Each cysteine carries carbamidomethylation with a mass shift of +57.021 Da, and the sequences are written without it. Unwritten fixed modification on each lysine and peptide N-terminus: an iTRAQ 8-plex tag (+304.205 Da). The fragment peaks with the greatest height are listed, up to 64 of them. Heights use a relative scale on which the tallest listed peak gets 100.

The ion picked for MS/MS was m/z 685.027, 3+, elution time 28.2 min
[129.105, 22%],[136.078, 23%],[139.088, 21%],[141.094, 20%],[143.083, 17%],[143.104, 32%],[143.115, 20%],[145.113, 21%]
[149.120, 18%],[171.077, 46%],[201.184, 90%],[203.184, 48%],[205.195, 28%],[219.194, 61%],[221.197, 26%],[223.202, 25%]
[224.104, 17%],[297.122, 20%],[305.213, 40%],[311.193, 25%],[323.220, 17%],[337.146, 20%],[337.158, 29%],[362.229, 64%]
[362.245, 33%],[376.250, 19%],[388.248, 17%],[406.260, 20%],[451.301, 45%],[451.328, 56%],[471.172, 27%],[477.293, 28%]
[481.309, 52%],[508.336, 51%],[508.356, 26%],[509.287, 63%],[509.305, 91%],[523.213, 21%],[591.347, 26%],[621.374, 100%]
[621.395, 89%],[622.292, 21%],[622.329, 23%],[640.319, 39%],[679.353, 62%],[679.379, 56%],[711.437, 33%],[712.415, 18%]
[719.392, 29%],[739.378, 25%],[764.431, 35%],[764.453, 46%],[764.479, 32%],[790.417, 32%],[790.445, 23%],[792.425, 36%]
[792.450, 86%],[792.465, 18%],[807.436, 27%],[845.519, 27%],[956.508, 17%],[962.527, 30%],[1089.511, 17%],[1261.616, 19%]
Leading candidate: TANQASETFSGFGK
Chance of being right: 0.90
Alternatives: none
PTMs: only the fixed ones | Elemental formula: C76[13C]14H141N23[15N]2O29 | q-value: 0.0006 | Source protein: Adipogenesis regulatory factor (ADIRF, A0ABI7WPW1) | Observed mass: 2052.059 Da | Order not shown by the fragments: S6-S10, G11-F12, G13-K14
Fragment matches: [(508.336, "y2+"), (712.415, "y4+"), (406.260, "b1+"), (477.293, "b2+"), (591.347, "b3+"), (719.392, "b4+"), (790.445, "b5+"), (679.353, "precursor-NH3+++"), (305.213, "tag ion")]

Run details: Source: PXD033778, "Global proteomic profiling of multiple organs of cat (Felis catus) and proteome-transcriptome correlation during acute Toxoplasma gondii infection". Organism of origin: Felis catus. Recorded for this sample: time: 7 days post-infection. Digest: trypsin. Measured on TripleTOF 5600.